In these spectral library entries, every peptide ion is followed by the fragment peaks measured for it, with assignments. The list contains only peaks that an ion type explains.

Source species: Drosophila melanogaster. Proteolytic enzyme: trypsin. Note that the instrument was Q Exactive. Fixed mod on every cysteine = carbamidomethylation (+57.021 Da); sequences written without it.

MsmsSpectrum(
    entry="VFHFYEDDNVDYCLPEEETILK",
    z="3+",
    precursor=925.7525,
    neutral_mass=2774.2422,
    masses=[110.072, 120.081, 129.103, 130.086, 133.043, 136.076, 147.113, 183.149, 199.108, 211.144, 227.102, 246.129, 260.199, 274.122, 356.146, 371.177, 384.202, 474.332, 485.187, 531.275, 584.243, 586.237, 603.373, 682.772, 691.281, 694.336, 732.419, 861.441, 958.509, 1071.593, 1167.469, 1231.617, 1266.562, 1381.548],
    heights=[2, 5, 2, 2, 5, 20, 3, 4, 2, 2, 3, 2, 2, 1, 3, 4, 3, 2, 2, 2, 2, 2, 2, 2, 2, 2, 3, 3, 100, 3, 7, 3, 3, 3],
    ion=["imm(H)", "imm(F)", "y1-H2O", "y1-NH3", "imm(C(cam))", "imm(Y)", "y1", "internal LP-CO", "internal PE-CO", "internal LP", "internal PE", "internal CL-CO", "y2", "internal CL", "internal PEE", "internal CLP", "b3", "y4", "internal PEEE", "b4", "b9++", "internal PEEET", "y5", "b11-NH3++", "b11++", "b5", "y6", "y7", "y8", "y9", "b9", "y10", "b10", "b11"]
)
Conf.: 99%

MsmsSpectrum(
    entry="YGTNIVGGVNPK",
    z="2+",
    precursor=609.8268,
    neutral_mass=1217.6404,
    masses=[129.102, 130.087, 136.076, 147.113, 193.097, 198.087, 214.119, 216.098, 221.092, 226.153, 244.165, 255.108, 273.118, 329.182, 341.181, 358.206, 418.170, 419.158, 436.181, 514.298, 532.240, 549.264, 571.319, 631.314, 670.387, 783.471, 897.507],
    heights=[47, 3, 27, 9, 3, 5, 3, 9, 17, 3, 33, 4, 5, 3, 10, 16, 3, 4, 7, 7, 4, 9, 74, 2, 100, 23, 14],
    ion=["y1-H2O", "y1-NH3", "imm(Y)", "y1", "a2", "internal TN-H2O", "internal VN", "internal TN", "b2", "y2-H2O", "y2", "internal GTN-H2O", "internal GTN", "internal TNI", "y3-NH3", "y3", "b4-H2O", "b4-NH3", "b4", "y5", "b5-NH3", "b5", "y6", "b6-NH3", "y7", "y8", "y9"]
)
Conf.: 99%

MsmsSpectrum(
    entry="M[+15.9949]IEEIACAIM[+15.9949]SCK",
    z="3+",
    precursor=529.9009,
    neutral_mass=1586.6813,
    masses=[102.054, 129.102, 130.086, 133.043, 147.113, 197.128, 204.080, 232.075, 233.131, 259.093, 261.126, 307.143, 326.171, 327.651, 332.163, 345.156, 354.166, 372.175, 390.169, 394.175, 395.104, 455.211, 477.214, 501.202, 519.212, 541.210, 590.292, 604.297, 632.298, 654.295, 661.330, 703.332, 725.330],
    heights=[10, 20, 11, 81, 22, 13, 13, 13, 39, 12, 44, 29, 8, 10, 10, 5, 8, 16, 31, 58, 6, 16, 51, 5, 100, 93, 33, 23, 57, 78, 47, 21, 87],
    ion=["imm(E)", "y1-H2O", "y1-NH3", "imm(C(cam))", "y1", "b2-CH4SO", "internal AC-CO", "internal AC", "a2", "internal EE", "b2", "y2", "b3-CH4SO", "y5++", "internal AIM[+15.9949]", "internal IAC", "y6-H2O++", "internal IEE", "b3", "y3", "internal M[+15.9949]SC", "b4-CH4SO", "y4-CH4SO", "b4-H2O", "b4", "y4", "y5-CH4SO", "a5", "b5", "y5", "y6-CH4SO", "b6", "y6"]
)
Conf.: 99%

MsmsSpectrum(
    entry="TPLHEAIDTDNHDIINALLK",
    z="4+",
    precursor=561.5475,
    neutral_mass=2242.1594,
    masses=[102.055, 110.072, 129.103, 130.087, 147.113, 171.113, 186.089, 201.122, 229.119, 242.186, 251.150, 260.197, 289.651, 299.172, 325.167, 348.202, 373.284, 449.252, 451.230, 477.249, 518.808, 548.282, 558.361, 575.834, 578.296, 633.352, 649.332, 671.446, 741.385, 899.557],
    heights=[12, 100, 43, 38, 55, 10, 6, 10, 12, 8, 14, 49, 15, 15, 9, 8, 8, 9, 7, 9, 11, 20, 15, 12, 11, 12, 56, 11, 96, 26],
    ion=["imm(E)", "imm(H)", "y1-H2O", "y1-NH3", "y1", "a2", "internal NA", "internal ID-CO", "internal ID", "y2-H2O", "internal LH", "y2", "b5++", "internal INA", "b6++", "internal PLH", "y3", "b4", "internal LHEA", "internal PLHE", "y9++", "internal PLHEA", "y5", "y10++", "b5", "y11++", "b6", "y6", "y13++", "y8"]
)
Conf.: 99%

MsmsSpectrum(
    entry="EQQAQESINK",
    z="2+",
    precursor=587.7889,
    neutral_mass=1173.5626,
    masses=[101.071, 129.103, 240.099, 258.109, 261.156, 368.158, 439.190, 461.270, 701.352, 718.364, 789.406],
    heights=[14, 24, 100, 16, 58, 82, 15, 35, 22, 25, 39],
    ion=["imm(Q)", "y1-H2O", "b2-H2O", "b2", "y2", "b3-H2O", "b4-H2O", "y4", "y6-NH3", "y6", "y7"]
)
Conf.: 99%

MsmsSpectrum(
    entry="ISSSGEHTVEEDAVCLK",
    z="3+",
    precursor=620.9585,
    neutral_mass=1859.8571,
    masses=[102.054, 110.071, 129.102, 130.086, 133.043, 147.112, 173.129, 183.113, 201.122, 260.196, 420.229, 519.292, 590.329, 642.310, 705.346, 822.355, 830.877, 834.393, 865.392, 874.392, 963.430, 1163.544, 1730.754],
    heights=[8, 25, 100, 17, 9, 22, 69, 13, 41, 6, 45, 11, 23, 9, 8, 11, 24, 12, 12, 57, 32, 22, 65],
    ion=["imm(E)", "imm(H)", "y1-H2O", "y1-NH3", "imm(C(cam))", "y1", "a2", "b2-H2O", "b2", "y2", "y3", "y4", "y5", "y11-NH3++", "y6", "y15-NH3++", "y15++", "y7", "y16-H2O++", "y16++", "y8", "y10", "y16-NH3"]
)
Conf.: 99%